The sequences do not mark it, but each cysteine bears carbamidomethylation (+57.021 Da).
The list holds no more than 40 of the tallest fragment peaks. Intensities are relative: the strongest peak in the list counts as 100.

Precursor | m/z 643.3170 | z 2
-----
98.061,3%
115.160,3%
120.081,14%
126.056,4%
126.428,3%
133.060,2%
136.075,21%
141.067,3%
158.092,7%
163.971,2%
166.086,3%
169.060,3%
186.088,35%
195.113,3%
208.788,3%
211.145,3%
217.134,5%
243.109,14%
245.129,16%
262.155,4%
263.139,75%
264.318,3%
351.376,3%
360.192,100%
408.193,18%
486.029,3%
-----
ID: NAGYPFYLPPF (confidence 0.98)
Mods: none
Formula: C66H84N12O15
Matched intensity: 88%
From protein: Uncharacterized protein (SMACR_06173, A0A8S8ZRD5)
Protein's organism: Sordaria macrospora
Termini: one end was not made by the enzyme
Peak annotations: 166.086 (y1); 263.139 (y2); 360.192 (y3); 186.088 (b2); 243.109 (b3); 245.129 (y2-18); 169.060 (b2-17); 158.092 (a2); 195.113 (internal PP); 211.145 (internal LP); 408.193 (internal YPF); 120.081 (imm(F)); 136.075 (imm(Y))

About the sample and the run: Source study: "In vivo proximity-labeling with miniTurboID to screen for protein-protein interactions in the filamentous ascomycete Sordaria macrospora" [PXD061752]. The sample was sourced from Sordaria macrospora. Sample details: material: mycelium, biotin affinity-enriched proteins; medium: Biomalt maize medium. The proteins were cleaved with trypsin. The data come from Q Exactive HF. Processing: isotope clusters collapsed and converted to charge 1; other peaks left as measured.